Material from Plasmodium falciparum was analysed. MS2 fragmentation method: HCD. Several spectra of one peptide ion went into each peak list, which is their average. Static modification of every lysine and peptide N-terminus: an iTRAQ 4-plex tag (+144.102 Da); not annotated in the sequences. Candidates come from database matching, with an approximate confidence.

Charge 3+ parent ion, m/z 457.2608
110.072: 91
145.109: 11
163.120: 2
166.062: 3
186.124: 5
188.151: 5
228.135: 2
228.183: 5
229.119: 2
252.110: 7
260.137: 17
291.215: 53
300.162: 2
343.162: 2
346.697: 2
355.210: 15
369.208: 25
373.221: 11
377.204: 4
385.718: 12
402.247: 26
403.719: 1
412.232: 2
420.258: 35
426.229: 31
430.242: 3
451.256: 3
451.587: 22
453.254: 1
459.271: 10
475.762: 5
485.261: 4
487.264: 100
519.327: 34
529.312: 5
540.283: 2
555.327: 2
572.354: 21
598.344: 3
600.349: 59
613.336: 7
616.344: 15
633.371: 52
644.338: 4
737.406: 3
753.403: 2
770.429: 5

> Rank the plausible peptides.
DINIHNVEK, probability 0.99

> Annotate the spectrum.
487.264	b3
110.072	imm(H)
600.349	b4
291.215	y1
633.371	y4
420.258	y2
519.327	y3
426.229	b6 2+
402.247	y2-H2O
369.208	b5 2+
451.587	prec-NH3 3+
572.354	a4
260.137	b1
355.210	b2-H2O
616.344	y4-NH3
385.718	y5 2+
145.109	cleaved tag
373.221	b2
459.271	a3
252.110	int. HN
475.762	b7 2+
770.429	y5
377.204	y5-NH3 2+
451.256	prec-H2O 3+
737.406	b5
343.162	int. NVE
540.283	b8 2+
753.403	y5-NH3
229.119	int. VE
228.135	int. IN

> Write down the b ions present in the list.
b1, b2, b3, b4, b5, b6, b7 and b8.

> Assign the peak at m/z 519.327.
What appears at m/z 519.327 is y3, namely the last 3 residues (VEK), charge 1+.

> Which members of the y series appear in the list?
y1, y2, y3, y4 and y5.